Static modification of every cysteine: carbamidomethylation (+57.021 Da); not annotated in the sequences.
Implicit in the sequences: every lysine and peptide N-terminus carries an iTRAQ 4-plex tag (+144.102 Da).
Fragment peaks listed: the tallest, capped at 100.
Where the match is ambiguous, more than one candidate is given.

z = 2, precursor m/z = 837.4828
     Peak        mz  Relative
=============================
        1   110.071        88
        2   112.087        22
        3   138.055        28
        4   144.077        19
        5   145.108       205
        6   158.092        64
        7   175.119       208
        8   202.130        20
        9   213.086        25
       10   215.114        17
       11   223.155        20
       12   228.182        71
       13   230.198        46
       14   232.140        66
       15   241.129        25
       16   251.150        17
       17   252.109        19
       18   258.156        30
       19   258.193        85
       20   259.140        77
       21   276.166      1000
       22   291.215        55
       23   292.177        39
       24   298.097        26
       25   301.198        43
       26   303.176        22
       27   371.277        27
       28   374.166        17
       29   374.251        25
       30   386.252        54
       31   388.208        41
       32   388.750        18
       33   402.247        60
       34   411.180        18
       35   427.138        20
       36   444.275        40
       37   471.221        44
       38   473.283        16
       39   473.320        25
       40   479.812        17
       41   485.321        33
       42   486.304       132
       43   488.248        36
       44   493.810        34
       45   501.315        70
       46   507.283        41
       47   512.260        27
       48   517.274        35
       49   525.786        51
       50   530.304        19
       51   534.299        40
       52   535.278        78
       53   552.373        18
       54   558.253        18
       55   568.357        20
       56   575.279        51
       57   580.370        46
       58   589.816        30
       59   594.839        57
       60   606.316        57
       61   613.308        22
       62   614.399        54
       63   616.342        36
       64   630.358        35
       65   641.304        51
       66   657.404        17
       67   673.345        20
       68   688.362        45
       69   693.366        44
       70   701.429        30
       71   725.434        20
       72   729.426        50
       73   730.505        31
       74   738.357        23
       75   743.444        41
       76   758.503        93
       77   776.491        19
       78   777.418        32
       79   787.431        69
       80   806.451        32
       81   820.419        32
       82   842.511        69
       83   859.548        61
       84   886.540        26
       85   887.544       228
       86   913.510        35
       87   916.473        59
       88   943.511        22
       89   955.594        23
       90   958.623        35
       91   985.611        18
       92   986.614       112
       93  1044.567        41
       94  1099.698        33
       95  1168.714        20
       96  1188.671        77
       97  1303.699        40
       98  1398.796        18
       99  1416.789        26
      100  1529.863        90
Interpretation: LIDKEVISPDTR
Confidence: secure, 99%
Other contenders: n/a
Modifications: only the fixed ones | Mass error: -5.5 ppm | Cleavages seen: 10 of 11 | From protein: NADH-cytochrome b5 reductase 3 (Cyb5r3, Q9DCN2) | Position in protein: 47-58 | Taxon: Mus musculus | Precursor neutral mass: 1672.951 Da
Interpreted peaks: 112.09: immonium R-NH3; 145.11: tag ion; 158.09: y1-NH3; 175.12: y1; 213.09: internal PD; 230.20: a1; 258.16: y2-H2O; 258.19: b1; 259.14: y2-NH3; 276.17: y2; 371.28: b2; 374.17: y3-NH3; 374.25: internal KE-CO; 402.25: internal KE; 471.22: y4-NH3; 486.30: b3; 488.25: y4; 493.81: b6²⁺; 501.32: internal IDK; 517.27: internal DKE; 558.25: y5-NH3; 575.28: y5; 594.84: y9²⁺; 614.40: internal KEVI; 616.34: internal DKEV; 630.36: internal IDKE; 688.36: y6; 730.51: a4; 758.50: b4; 787.43: y7; 859.55: a5; 887.54: b5; 916.47: y8; 958.62: a6; 986.61: b6; 1099.70: b7; 1168.71: b8-H2O; 1188.67: y9; 1303.70: y10; 1398.80: b10; 1416.79: y11

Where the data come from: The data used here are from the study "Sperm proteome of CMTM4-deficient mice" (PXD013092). The sample was obtained from Mus musculus. The sample: material: sperm; itraq mix: Cmtm4 knockout and wild type. The protein sample was treated with trypsin for digestion. Measured on Q Exactive.